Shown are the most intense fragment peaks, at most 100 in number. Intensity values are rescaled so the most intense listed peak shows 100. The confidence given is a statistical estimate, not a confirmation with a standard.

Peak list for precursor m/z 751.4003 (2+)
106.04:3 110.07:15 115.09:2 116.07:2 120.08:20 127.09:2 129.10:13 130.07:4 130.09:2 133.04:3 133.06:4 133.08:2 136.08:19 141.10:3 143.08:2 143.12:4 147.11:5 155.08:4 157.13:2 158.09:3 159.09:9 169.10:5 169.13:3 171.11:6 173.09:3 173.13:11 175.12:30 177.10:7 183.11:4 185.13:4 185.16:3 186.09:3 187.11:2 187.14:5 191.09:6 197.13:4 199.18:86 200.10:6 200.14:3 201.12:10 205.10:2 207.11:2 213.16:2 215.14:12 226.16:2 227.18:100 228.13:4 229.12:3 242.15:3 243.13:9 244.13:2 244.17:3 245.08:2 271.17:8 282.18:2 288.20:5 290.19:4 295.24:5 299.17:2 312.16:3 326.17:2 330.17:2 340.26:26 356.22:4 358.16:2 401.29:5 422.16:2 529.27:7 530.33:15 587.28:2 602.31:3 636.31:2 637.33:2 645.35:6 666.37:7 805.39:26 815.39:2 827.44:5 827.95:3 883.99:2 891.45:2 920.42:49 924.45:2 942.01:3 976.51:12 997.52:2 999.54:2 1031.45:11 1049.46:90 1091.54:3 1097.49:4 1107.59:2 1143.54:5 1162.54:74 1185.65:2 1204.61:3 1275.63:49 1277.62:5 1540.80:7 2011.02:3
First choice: LLLLEDC[Carbamidomethyl]DELIR
Assignment confidence: 99%
Runners-up: none close
PTMs: carbamidomethylation on C7
Chemical formula: C65H112N16O22S
Calculated monoisotopic mass: 1500.7858 Da
Precursor mass error: +0.2 ppm
Share of listed intensity explained: 64%
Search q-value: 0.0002
Source protein: ATPase family associated with various cellular activities (AAA) (SRIMR7_32705, A0ABY3ZAL5)
Protein positions: 249-260
Precursor neutral mass: 1500.786 Da
Stretches of unproven order: none
Assignments: b2 (227.18), y8 (1049.46), a2 (199.18), y9 (1162.54), y10 (1275.63), y7 (920.42), y1 (175.12), y6 (805.39), b3 (340.26), y4 (530.33), int(LE-CO) (215.14), y8-H2O (1031.45), int(LE) (243.13), y2-NH3 (271.17), y5 (645.35), y3 (401.29), y2 (288.20), int(LLE) (356.22), Imm-C(cam) (133.04), y1-NH3 (158.09), int(ED) (245.08), int(LED) (358.16)

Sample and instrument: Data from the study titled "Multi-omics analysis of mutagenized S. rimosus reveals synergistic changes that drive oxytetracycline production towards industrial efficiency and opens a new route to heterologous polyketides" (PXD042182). Species of origin: Streptomyces rimosus subsp. rimosus. The sample: material: cells. Protease: trypsin. The experiment used Q Exactive HF as its mass spectrometer. The software merged each recognised isotope cluster into one peak at charge 1.